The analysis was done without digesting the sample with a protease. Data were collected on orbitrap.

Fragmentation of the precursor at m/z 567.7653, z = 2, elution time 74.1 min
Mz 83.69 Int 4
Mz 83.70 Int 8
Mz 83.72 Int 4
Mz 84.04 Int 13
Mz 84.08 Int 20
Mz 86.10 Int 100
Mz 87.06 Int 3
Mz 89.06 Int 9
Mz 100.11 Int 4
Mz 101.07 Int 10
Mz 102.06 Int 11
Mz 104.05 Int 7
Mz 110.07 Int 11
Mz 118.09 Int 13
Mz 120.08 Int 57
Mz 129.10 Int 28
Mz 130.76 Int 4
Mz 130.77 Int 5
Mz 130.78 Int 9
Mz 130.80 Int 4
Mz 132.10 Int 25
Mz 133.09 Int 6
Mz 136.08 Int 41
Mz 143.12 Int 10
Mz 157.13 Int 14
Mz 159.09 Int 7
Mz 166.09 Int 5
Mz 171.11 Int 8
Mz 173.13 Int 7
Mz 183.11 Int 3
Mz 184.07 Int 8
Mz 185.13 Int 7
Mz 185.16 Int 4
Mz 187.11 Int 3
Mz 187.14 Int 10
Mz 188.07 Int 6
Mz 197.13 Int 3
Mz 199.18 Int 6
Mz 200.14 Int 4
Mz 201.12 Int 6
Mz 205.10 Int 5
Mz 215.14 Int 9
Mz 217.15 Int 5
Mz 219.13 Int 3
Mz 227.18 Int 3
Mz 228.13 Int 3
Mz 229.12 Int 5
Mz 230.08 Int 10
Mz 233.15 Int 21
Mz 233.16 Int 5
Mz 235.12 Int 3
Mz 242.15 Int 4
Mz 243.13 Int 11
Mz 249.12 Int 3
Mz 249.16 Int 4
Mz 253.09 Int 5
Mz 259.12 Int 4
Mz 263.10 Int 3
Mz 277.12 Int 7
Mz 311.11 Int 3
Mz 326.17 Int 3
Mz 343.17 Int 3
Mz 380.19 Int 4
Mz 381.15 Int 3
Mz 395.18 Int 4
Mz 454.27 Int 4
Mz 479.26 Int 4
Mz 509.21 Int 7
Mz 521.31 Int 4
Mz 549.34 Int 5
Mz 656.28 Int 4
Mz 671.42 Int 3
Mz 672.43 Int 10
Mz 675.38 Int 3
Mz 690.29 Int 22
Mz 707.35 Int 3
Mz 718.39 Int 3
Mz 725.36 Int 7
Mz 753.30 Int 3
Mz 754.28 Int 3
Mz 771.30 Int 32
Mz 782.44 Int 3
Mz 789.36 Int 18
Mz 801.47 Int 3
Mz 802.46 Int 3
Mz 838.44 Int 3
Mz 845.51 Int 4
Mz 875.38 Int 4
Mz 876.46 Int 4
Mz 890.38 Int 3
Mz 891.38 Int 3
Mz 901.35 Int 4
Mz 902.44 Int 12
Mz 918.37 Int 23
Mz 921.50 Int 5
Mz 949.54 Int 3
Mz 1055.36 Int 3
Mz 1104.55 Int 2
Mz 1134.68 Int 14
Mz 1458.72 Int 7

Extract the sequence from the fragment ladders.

Precursor neutral mass is 1133.516 Da (m/z 567.7653, charge state 2+).

b ions: N-terminus first, starting mass one proton (1.007):
b2 253.09: +252.08 = a gap, perhaps D + H
b3 381.15: +128.06 = Q
b4 509.21: +128.06 = Q
b5 656.28: +147.07 = F
b6 771.30: +115.02 = D
b7 918.37: +147.07 = F
Difference between MH+ less water and the last b ion: 198.14 = possibly V + V

From these steps alone: [252.08 Da]QQFDF[198.14 Da].

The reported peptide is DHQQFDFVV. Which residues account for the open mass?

252.08 Da is DH, whose residues add up to 252.086.
198.14 Da is VV, whose residues add up to 198.137.
Its calculated mass is 1133.514 Da, and the precursor gives 1133.516.

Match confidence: almost certain, 99%
Fragment ions: 84.04 immonium Q-NH3; 101.07 immonium Q; 110.07 immonium H; 118.09 y1; 120.08 immonium F; 217.15 y2; 253.09 b2; 381.15 b3; 509.21 b4; 656.28 b5; 753.30 b6-H2O; 754.28 b6-NH3; 771.30 b6; 890.38 a7; 901.35 b7-NH3; 918.37 b7